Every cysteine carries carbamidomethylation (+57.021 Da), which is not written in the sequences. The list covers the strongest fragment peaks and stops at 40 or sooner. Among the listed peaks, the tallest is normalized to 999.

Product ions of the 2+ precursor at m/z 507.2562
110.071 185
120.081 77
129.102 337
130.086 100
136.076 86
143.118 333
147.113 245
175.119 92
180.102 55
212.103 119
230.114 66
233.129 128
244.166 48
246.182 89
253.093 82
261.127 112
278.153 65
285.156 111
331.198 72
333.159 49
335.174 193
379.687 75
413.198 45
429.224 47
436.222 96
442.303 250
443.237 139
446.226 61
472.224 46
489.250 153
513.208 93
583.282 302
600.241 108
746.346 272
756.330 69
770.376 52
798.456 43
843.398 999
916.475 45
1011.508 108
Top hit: GIPYHDSPK (confidence 99%)
Calculated mass: 1012.4978 Da
Precursor mass error: +0.1 ppm
Share of listed intensity explained: 60%
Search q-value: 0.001
Precursor neutral mass: 1012.498 Da
Order not fixed by the main ion series: G1-I2
Marked peaks:
* 110.07 = H immonium
* 129.10 = y1-H2O+
* 130.09 = y1-NH3+
* 136.08 = Y immonium
* 143.12 = a2+
* 147.11 = y1+
* 244.17 = y2+
* 253.09 = internal-HD
* 331.20 = y3+
* 333.16 = b6-H2O++
* 413.20 = y7-H2O++
* 446.23 = y4+
* 513.21 = internal-PYHD
* 583.28 = y5+
* 600.24 = internal-PYHDS
* 746.35 = y6+
* 843.40 = y7+

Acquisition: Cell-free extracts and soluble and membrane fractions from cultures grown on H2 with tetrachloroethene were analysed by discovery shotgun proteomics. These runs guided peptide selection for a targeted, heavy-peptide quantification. The digesting enzyme was trypsin. Analysis was carried out on Orbitrap Exploris 480.